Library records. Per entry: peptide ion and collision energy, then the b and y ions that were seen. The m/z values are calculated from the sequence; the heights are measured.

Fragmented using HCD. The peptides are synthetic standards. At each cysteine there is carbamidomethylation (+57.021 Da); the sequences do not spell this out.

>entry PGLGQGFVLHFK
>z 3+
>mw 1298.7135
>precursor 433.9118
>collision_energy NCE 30
#ProductMz	Abund (%)	annotation
544.324	100	y4
643.393	81	y5
431.240	72	y3
294.181	51	y2
510.267	38	b6
847.482	33	y7
155.081	28	b2
657.336	23	b7
325.187	23	b4
453.246	19	b5
268.166	18	b3
272.666	15	y4^2
322.200	15	y5^2
756.404	13	b8
790.461	13	y6
147.113	12	y1
1032.562	12	y9
395.734	8	y6^2
601.838	8	y11^2
424.245	6	y7^2
516.785	5	y9^2
216.124	5	y3^2
869.488	5	b9

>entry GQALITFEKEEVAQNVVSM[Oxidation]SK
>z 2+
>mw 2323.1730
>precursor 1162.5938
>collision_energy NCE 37
#ProductMz	Abund (%)	annotation
257.124	100	b3
186.087	49	b2
468.212	27	y4
370.208	26	b4
234.145	16	y2
567.281	12	y5
381.180	10	y3
147.113	6	y1
979.488	4	y9
780.392	4	y7
483.293	4	b5
1246.631	4	b11
1345.700	3	b12
584.340	3	b6
1117.589	3	b10
666.349	3	y6
908.451	2	y8
1078.556	2	y10
879.457	2	b16^2
860.451	2	b8
1207.599	2	y11
1416.737	2	b13
1336.641	2	y12
673.354	1	b12^2

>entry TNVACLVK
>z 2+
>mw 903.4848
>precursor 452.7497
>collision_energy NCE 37
#ProductMz	Abund (%)	annotation
216.098	100	b2
147.113	85	y1
590.333	76	y5
519.296	49	y4
246.181	42	y2
689.401	36	y6
359.265	23	y3
315.166	11	b3
803.444	10	y7

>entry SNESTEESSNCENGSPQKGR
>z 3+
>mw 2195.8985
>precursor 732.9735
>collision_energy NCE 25
#ProductMz	Abund (%)	annotation
933.898	100	y17^2
890.382	72	y16^2
998.419	59	y18^2
775.337	55	y14^2
839.858	55	y15^2
710.815	54	y13^2
202.082	51	b2
331.125	41	b3
667.299	11	y12^2
585.347	7	y5
623.783	7	y11^2
232.140	7	y2
418.157	6	b4

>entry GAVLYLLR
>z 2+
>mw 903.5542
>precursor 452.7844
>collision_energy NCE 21
#ProductMz	Abund (%)	annotation
564.350	100	y4
677.434	76	y5
228.134	62	b3
401.287	21	y3
388.755	19	y6^2
341.218	15	b4
776.503	12	y6
288.203	9	y2
129.066	6	b2
339.221	5	y5^2
504.282	5	b5
175.119	5	y1
617.366	3	b6
282.679	1	y4^2
730.450	1	b7
424.274	1	y7^2